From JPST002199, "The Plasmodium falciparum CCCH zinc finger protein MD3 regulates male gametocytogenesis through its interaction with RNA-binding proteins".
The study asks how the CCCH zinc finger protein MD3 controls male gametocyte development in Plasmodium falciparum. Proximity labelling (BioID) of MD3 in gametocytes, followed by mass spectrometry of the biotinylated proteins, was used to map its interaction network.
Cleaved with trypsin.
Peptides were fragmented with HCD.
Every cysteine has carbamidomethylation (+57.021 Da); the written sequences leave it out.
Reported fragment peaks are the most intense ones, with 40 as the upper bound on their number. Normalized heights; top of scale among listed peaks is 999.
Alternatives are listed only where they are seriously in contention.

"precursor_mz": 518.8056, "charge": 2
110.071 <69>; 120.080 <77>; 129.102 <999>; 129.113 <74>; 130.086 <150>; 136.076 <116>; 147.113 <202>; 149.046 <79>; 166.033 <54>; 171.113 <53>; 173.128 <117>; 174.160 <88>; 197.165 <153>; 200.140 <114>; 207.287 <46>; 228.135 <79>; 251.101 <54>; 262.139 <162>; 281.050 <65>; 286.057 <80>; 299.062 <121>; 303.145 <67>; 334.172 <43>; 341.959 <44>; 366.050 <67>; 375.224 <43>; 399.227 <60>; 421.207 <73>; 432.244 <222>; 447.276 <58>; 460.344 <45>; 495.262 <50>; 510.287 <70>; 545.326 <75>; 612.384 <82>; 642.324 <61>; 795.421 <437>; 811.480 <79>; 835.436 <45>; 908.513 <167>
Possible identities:
* KISYIGLDK (99%)
Mods: none
Elemental formula: C48H81N11O14
Monoisotopic mass: 1035.5964 Da
Precursor mass error: +0.2 ppm
Intensity explained: 57%
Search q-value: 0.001
Precursor neutral mass: 1035.597 Da
Order not shown by the fragments: S3-Y4
Assigned peaks: 147.11 is y1, 262.14 is y2, 375.22 is y3, 432.24 is y4, 545.33 is y5, 795.42 is y7, 908.51 is y8, 129.10 is y1-H2O, 130.09 is y1-NH3, 510.29 is precursor-NH3++, 421.21 is internal SYIG, 136.08 is imm Y